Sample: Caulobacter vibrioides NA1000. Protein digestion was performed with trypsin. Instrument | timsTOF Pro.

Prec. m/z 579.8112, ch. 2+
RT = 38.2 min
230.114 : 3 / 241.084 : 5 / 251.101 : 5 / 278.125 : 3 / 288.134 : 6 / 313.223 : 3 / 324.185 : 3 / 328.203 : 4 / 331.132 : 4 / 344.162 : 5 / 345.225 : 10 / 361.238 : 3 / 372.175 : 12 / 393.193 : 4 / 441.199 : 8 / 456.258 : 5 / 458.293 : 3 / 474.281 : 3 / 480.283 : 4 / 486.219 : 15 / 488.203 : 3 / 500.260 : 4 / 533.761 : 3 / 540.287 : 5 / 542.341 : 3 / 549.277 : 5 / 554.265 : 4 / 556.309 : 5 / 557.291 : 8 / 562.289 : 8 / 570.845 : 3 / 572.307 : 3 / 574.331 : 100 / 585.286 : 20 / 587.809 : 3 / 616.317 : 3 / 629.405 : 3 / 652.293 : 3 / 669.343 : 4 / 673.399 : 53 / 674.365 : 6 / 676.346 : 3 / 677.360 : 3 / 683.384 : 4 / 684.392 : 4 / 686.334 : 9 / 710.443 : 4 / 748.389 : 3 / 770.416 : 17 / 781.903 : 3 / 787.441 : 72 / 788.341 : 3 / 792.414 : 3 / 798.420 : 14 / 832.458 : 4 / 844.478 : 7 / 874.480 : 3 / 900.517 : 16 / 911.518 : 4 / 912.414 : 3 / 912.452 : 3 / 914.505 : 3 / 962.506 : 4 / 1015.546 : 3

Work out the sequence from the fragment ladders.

Taking the precursor at m/z 579.8112 with its charge of 2+, we get a neutral mass of 1157.608 Da.

Beginning at water plus a proton (19.018), read the y ions from the C-terminus:
y? 345.225: +326.207 = a gap of unknown composition
y? 574.331: +229.106 = a gap, perhaps Q + T
y? 673.399: +99.068 = V
y? 787.441: +114.042 = N
y? 900.517: +113.076 = L/I
y? 1015.546: +115.029 = D
Remaining mass between the last y ion and MH+: 143.07 = T with the terminal +42.01

We read the b series from the N-terminus, starting from a proton (1.007):
b? 372.175: +371.168 = a gap of unknown composition
b? 486.219: +114.044 = N
b? 585.286: +99.067 = V
b? 686.334: +101.048 = T

Between the cleavages of b 686.334 and y 345.225, by the precursor mass: 128.06 = Q

Result: [+42.0106]-TDLNVTQ[gap 326.207], incomplete where a mass is shown. Each L may be isoleucine.

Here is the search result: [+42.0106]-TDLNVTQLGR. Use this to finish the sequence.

326.207 = LGR (calculated 326.207)
Calculated mass 1157.604 Da; observed 1157.608 Da.

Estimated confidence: firm
Peak annotations: internal TQ = 230.11, b2-H2O = 241.08, y3-NH3 = 328.20, y3 = 345.23, b3 = 372.18, y4-NH3 = 456.26, b4 = 486.22, a5 = 557.29, y5 = 574.33, b5 = 585.29, y6 = 673.40, b6 = 686.33, y7-NH3 = 770.42, y7 = 787.44, y8 = 900.52, y9 = 1015.55